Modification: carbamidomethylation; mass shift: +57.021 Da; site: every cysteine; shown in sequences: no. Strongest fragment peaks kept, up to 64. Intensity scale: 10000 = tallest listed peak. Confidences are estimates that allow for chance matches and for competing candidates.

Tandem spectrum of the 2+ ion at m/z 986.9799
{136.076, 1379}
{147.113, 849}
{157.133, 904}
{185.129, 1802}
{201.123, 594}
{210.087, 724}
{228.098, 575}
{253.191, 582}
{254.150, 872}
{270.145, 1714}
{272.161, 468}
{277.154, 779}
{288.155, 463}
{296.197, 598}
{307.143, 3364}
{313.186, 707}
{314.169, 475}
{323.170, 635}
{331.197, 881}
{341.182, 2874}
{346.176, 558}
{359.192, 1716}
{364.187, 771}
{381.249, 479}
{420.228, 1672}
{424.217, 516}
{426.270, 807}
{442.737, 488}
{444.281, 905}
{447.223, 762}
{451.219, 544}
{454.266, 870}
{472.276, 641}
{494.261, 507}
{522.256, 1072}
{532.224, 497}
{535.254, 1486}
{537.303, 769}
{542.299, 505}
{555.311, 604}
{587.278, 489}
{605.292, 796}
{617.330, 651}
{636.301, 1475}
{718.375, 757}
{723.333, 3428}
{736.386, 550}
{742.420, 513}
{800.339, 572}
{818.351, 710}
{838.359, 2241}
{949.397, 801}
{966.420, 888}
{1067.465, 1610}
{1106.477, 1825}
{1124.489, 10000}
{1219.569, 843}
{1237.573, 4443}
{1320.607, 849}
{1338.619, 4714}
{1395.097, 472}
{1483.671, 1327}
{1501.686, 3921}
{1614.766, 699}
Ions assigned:
136.076 Y immonium
147.113 y1
157.133 a2
185.129 b2
201.123 int. SL
254.150 b3-H2O
270.145 int. SSL-H2O
272.161 b3
277.154 int. LY
288.155 int. SSL
307.143 y2
331.197 a4
341.182 b4-H2O
346.176 int. SLY-H2O
359.192 b4
364.187 int. SLY
420.228 y3
444.281 a5
451.219 int. SSLY
454.266 b5-H2O
472.276 b5
535.254 y4
617.330 b6-H2O
636.301 y5
718.375 b7-H2O
723.333 y6
736.386 b7
838.359 y7
949.397 y8-NH3
966.420 y8
1067.465 y9
1106.477 y10-H2O
1124.489 y10
1219.569 y11-H2O
1237.573 y11
1338.619 y12
1483.671 y13-H2O
1501.686 y13
1614.766 y14
Top hit: IASSLYTLGTQDSTDLCK, almost certain
Theoretical neutral mass: 1971.9459 Da
Mass error: -0.3 ppm
Intensity explained: 81%
Backbone bonds with an ion: 16 of 17
Observed mass: 1971.945 Da
Order not shown by the fragments: I1-A2

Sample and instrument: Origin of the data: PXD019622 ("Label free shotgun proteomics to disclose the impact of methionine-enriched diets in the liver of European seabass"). The sample was sourced from Dicentrarchus labrax. Recorded for this sample: material: liver; time: 85 days of feeding. Proteolysis: trypsin. Run on Q Exactive.